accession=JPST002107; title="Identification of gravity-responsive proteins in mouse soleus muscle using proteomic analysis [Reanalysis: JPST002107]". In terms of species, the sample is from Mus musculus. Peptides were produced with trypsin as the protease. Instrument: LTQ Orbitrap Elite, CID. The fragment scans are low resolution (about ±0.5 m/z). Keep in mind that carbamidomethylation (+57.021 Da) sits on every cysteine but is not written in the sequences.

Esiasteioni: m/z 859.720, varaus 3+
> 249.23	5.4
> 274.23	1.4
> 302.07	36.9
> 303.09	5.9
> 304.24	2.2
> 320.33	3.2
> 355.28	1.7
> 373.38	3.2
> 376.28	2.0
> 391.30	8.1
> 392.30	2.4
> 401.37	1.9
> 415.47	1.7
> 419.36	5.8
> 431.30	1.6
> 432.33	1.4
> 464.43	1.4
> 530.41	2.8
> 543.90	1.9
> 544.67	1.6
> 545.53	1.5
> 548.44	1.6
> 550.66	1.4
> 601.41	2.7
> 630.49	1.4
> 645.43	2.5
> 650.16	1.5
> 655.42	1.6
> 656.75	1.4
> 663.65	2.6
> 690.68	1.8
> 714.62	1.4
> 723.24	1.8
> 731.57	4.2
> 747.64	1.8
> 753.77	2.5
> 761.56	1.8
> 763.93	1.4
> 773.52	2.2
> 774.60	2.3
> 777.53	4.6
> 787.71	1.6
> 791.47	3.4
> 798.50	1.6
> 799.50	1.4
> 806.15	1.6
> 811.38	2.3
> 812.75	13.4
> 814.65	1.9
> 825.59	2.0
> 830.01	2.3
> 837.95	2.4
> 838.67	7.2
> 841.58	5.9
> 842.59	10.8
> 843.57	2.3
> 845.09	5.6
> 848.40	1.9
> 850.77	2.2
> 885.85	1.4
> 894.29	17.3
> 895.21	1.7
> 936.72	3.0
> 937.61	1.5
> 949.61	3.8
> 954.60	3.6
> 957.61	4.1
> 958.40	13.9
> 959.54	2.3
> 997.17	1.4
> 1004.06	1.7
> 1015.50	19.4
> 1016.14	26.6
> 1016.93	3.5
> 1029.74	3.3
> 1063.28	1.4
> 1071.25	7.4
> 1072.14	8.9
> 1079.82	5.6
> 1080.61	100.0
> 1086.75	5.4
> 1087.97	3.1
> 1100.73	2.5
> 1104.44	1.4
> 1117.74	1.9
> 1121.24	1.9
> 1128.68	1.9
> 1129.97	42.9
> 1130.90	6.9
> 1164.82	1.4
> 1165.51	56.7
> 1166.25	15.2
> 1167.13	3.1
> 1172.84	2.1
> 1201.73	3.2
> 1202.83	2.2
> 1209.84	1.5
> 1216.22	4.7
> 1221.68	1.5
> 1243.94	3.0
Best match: not identified
Measured neutral mass: 2576.138 Da